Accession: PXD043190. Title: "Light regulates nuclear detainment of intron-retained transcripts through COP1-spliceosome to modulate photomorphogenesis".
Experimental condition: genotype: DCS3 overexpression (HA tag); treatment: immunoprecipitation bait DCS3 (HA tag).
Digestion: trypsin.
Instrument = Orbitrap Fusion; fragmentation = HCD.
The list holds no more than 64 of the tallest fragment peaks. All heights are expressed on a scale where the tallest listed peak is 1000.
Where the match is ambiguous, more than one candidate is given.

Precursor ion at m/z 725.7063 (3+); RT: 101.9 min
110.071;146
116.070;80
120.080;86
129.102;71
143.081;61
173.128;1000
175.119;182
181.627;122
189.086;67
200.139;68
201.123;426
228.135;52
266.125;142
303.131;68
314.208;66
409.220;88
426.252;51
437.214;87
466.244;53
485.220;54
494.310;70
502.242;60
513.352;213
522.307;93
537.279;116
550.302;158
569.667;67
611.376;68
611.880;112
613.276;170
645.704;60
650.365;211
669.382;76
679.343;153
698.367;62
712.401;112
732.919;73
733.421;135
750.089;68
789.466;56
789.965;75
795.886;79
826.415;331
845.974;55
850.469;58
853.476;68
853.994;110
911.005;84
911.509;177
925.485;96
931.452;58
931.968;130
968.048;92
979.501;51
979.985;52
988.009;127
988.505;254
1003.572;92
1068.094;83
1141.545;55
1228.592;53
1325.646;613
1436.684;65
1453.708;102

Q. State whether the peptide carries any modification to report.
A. No, nothing to report.

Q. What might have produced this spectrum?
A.
#1 TVIASIHQPSSEVFELFDR (very strong)

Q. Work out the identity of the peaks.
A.
110.071 imm(H)
120.080 imm(F)
173.128 a2
175.119 y1
201.123 b2
266.125 int HQ
314.208 b3
409.220 int ASIH
437.214 y3
466.244 int SIHQ
550.302 y4
679.343 y5
795.886 y13^2
826.415 y6
850.469 b8
925.485 y7
931.452 y16^2
979.501 y17-NH3^2
988.009 y17^2
988.505 y17^2 isotope
1141.545 y9
1228.592 y10
1325.646 y11
1436.684 y12-NH3
1453.708 y12

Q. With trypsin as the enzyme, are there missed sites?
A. Count: 0.